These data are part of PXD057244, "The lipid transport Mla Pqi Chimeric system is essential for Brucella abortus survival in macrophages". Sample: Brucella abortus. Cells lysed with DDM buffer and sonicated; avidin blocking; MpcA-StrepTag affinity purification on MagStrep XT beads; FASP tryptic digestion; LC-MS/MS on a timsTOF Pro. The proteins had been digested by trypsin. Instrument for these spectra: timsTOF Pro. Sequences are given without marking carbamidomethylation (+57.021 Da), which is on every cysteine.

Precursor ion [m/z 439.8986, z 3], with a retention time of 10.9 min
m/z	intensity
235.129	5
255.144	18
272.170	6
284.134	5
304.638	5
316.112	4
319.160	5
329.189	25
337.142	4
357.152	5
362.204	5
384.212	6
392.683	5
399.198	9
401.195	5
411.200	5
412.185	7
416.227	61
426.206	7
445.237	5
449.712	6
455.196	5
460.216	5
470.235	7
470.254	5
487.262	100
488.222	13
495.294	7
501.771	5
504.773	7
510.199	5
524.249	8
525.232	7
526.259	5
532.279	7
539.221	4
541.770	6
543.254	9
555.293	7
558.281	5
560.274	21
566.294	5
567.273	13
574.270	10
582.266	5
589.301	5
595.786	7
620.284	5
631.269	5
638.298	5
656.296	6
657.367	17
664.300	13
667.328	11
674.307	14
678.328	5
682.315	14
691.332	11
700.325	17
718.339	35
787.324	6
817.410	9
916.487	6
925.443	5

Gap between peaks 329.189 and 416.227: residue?
The step is 87.038; serine (S) has residue mass 87.032 and matches it.

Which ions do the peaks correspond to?
* 272.170 = y2
* 329.189 = y3
* 416.227 = y4
* 487.262 = y5
* 657.367 = y7
* 916.487 = y10
* 560.274 = b6
* 718.339 = b8
* 255.144 = y2-NH3
* 399.198 = y4-NH3
* 470.235 = y5-NH3
* 235.129 = y5-H2O²⁺
* 700.325 = b8-H2O

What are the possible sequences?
{"TGDKGTTGLASGPR": "almost certain, 99%"}